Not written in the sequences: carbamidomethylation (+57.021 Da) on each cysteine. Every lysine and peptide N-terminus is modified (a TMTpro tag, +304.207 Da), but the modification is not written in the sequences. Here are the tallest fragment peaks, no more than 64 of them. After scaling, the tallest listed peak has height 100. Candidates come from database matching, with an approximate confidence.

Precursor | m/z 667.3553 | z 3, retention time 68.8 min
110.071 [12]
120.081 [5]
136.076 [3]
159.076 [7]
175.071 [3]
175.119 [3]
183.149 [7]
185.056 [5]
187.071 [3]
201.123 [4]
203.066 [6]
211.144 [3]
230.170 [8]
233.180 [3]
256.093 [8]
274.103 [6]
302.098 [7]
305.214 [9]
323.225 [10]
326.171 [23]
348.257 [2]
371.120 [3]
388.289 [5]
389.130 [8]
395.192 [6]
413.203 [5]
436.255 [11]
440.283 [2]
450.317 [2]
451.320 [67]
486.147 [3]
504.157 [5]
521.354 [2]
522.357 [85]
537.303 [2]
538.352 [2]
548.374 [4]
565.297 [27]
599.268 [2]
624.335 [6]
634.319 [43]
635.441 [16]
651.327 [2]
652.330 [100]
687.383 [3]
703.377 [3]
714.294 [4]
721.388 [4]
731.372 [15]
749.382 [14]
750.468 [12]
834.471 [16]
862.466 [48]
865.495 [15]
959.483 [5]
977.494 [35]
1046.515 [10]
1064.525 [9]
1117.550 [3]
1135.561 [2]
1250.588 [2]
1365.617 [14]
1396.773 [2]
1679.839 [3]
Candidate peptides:
#1 MESPIDSADDLAK, probability 99%
Mods: only the fixed ones | Molecular formula: C73[13C]14H144N16[15N]4O30S | Error: +0.6 ppm | Bond coverage: 12 of 12 | Measured neutral mass: 1999.044 Da
Peak labels: int(SA) (159.076) | int(DS-28) (175.071) | int(PI-28) (183.149) | int(DS-18) (185.056) | int(AD) (187.071) | int(DS) (203.066) | int(PI) (211.144) | int(DSA-18) (256.093) | int(DSA) (274.103) | int(ADD) (302.098) | whole tag (305.214) | int(PID) (326.171) | int(DSAD) (389.130) | int(SPID) (413.203) | b1 (436.255) | y1 (451.320) | y2 (522.357) | a2 (537.303) | b2 (565.297) | int(PIDSAD) (599.268) | a3 (624.335) | b3-18 (634.319) | y3 (635.441) | b3 (652.330) | a4 (721.388) | b4-18 (731.372) | b4 (749.382) | y4 (750.468) | a5 (834.471) | b5 (862.466) | y5 (865.495) | b6-18 (959.483) | b6 (977.494) | b7-18 (1046.515) | b7 (1064.525) | b8-18 (1117.550) | b8 (1135.561) | b9 (1250.588) | b10 (1365.617)

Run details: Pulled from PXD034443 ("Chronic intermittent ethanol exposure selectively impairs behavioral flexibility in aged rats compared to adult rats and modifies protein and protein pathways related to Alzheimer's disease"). Origin (species): Rattus norvegicus. Recorded for this sample: material: hippocampus; time: young adult (8 weeks old at start); tmt mix: ethanol gavage and water gavage rats; fraction: 15. Proteins were cut into peptides with trypsin. These spectra were measured on Q Exactive HF.